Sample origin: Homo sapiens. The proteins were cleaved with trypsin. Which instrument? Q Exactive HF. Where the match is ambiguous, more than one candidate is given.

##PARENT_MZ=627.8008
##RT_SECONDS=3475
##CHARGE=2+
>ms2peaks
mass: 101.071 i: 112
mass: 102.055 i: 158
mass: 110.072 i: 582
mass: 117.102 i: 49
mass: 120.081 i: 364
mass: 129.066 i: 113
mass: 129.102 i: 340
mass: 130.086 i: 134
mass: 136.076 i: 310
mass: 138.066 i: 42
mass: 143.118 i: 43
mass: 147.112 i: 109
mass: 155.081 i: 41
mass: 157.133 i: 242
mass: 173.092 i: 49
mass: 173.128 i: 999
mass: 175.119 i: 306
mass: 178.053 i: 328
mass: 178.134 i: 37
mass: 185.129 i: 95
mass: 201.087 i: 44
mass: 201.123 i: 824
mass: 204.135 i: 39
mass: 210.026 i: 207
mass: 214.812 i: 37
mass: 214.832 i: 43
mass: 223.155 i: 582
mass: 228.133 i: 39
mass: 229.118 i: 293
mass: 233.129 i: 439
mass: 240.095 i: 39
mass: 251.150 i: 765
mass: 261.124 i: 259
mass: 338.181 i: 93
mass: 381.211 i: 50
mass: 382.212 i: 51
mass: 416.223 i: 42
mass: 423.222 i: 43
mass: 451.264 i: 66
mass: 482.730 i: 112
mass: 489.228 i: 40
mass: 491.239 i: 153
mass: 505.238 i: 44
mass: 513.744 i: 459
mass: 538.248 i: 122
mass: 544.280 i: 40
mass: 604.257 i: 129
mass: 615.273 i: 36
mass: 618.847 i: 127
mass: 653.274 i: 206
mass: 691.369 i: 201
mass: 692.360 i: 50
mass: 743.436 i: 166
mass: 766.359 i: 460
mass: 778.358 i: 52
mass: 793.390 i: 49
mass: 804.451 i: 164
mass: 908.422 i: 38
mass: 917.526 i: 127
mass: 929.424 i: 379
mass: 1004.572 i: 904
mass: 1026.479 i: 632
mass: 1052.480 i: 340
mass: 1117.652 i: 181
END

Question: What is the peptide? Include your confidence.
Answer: VQ(+0.98)PYLDDFQ(+0.98)K
Probability correct: 98%

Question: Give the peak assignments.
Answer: 201.123 (a2) | 1026.479 (y8) | 766.359 (y6) | 513.744 (y8 2+) | 929.424 (y7) | 120.081 (Imm-F) | 129.102 (y1-H2O) | 136.076 (Imm-Y) | 229.118 (b2) | 653.274 (y5) | 130.086 (y1-NH3) | 604.257 (PYLDD internal) | 538.248 (y4) | 147.112 (y1) | 423.222 (y3) | 489.228 (b4)

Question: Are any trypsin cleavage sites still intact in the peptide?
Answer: None.

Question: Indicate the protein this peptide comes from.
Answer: Apolipoprotein A-I (APOA1, P02647), residues 121 to 130.

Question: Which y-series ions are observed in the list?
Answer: y1, y3, y4, y5, y6, y7 and y8.

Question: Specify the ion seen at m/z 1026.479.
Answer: The ion y8 gives the peak at m/z 1026.479; it corresponds to the last 8 residues (PYLDDFQK), charge 1+.